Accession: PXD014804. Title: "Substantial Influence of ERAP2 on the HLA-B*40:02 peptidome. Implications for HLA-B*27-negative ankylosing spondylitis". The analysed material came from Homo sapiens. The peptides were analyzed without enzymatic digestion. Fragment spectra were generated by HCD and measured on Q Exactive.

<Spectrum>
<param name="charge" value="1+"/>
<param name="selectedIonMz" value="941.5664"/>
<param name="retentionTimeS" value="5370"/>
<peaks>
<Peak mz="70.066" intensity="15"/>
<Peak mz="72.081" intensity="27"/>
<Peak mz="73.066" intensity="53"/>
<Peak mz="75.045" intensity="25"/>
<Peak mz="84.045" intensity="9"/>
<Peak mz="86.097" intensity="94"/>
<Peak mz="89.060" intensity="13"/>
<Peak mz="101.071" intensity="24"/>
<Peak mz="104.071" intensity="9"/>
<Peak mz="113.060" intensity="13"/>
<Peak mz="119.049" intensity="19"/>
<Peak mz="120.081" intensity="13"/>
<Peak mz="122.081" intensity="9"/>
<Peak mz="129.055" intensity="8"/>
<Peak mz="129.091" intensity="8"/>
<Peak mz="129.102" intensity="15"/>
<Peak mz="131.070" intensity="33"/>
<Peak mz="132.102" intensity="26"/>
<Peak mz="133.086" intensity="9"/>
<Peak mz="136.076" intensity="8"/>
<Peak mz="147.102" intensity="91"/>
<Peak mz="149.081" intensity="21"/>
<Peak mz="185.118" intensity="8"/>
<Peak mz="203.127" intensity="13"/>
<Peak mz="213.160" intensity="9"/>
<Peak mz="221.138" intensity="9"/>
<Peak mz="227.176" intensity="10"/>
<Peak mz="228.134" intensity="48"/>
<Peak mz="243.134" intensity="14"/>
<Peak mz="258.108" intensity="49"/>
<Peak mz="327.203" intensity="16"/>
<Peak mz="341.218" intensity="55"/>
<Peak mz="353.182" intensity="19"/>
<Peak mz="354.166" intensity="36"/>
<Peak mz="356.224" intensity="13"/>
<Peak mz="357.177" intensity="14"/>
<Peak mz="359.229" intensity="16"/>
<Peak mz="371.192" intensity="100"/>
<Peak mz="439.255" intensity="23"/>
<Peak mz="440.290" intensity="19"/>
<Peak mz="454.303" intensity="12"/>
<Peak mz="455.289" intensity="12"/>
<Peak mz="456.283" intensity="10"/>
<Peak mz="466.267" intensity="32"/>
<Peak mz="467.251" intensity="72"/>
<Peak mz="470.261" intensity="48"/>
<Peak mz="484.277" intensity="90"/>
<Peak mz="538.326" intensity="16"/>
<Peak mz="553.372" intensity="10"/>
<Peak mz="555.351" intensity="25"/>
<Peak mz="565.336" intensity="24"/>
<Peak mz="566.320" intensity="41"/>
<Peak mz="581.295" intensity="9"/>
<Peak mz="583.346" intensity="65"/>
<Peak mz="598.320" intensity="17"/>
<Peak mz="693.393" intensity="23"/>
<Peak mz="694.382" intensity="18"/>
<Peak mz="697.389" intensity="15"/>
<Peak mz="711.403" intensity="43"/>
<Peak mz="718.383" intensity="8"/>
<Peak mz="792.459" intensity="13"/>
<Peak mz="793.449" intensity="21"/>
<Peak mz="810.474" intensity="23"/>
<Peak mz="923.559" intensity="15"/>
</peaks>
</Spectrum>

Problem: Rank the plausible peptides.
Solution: QEILVQVI, 99%

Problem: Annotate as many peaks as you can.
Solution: b3 (371.19), Imm-L/I (86.10), b4 (484.28), b4-NH3 (467.25), b5 (583.35), y3-H2O (341.22), b2 (258.11), int VQ (228.13), b6 (711.40), b5-NH3 (566.32), b4-H2O (466.27), Imm-V (72.08), y1 (132.10), a5 (555.35), a1 (101.07), b5-H2O (565.34), b7 (810.47), b6-H2O (693.39), b7-NH3 (793.45), y4-H2O (440.29), b6-NH3 (694.38), int VQV (327.20), y3 (359.23), precursor-H2O (923.56), int EI (243.13), b7-H2O (792.46), int ILVQ (454.30), int EILV (455.29), int IL (227.18), a4 (456.28), Imm-E-H2O (84.05), y2-H2O (213.16)

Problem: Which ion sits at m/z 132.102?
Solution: The peak at m/z 132.102 belongs to y1, i.e. the last residue (I), charge 1+.